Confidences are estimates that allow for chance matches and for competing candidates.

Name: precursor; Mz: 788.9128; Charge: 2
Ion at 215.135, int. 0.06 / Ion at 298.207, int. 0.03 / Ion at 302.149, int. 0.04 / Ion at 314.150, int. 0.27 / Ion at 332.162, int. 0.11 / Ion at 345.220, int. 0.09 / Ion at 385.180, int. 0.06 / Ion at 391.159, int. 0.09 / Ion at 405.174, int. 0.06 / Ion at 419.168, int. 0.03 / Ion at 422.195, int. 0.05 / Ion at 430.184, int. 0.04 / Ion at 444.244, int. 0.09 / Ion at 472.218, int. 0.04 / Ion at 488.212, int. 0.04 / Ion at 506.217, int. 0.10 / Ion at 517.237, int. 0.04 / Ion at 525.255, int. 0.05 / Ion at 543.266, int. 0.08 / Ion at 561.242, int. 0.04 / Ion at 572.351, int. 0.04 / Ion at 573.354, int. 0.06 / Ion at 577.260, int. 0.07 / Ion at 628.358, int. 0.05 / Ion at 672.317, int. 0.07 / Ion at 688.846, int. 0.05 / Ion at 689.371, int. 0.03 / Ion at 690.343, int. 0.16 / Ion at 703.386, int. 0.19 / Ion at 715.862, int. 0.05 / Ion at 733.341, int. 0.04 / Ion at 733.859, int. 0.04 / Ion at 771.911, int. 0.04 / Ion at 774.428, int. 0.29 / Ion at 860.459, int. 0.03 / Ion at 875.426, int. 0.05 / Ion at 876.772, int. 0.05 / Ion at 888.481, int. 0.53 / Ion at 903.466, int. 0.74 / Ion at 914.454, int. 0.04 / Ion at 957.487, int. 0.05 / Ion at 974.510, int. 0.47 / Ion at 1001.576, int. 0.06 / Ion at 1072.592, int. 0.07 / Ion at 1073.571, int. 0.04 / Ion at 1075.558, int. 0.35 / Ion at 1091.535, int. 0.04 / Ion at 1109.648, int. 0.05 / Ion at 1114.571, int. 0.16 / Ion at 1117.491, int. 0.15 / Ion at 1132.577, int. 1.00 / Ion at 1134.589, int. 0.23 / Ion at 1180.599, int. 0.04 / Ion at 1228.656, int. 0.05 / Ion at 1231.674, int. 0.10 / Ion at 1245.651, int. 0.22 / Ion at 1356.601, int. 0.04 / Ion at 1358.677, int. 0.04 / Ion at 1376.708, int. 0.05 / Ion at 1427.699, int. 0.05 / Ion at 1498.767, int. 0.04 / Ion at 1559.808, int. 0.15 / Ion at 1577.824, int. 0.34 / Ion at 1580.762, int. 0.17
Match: ISMIGTAEAMNLGIR
Reliability: high, 99%
Also possible: none in contention
Modified residues: none; Chemical formula: C66H117N19O21S2; Monoisotopic mass: 1575.8113 Da; Intensity explained: 52%; Backbone bonds with an ion: 10 of 14; Observed mass: 1575.811 Da; Order not fixed by the main ion series: I1-S2, N11-L12, G13-R15
Assignments:
345.220	y3
572.351	y5
703.386	y6
774.428	y7
903.466	y8
974.510	y9
1075.558	y10
1132.577	y11
1245.651	y12
1376.708	y13
688.846	y13²⁺
332.162	b3
957.487	y9-NH3
1114.571	y11-H2O
1228.656	y12-NH3
1358.677	y13-H2O
314.150	b3-H2O

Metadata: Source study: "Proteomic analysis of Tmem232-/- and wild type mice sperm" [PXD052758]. Sampled organism(s): Mus musculus. The sample: material: sperm from caudal epididymis; time: 8 weeks old; multiplexed genotypes: Tmem232 knockout and wild type. Cleaved with trypsin. Instrument for these spectra: timsTOF Pro. Fragment m/z values are singly charged equivalents where a charge could be assigned, and as recorded otherwise.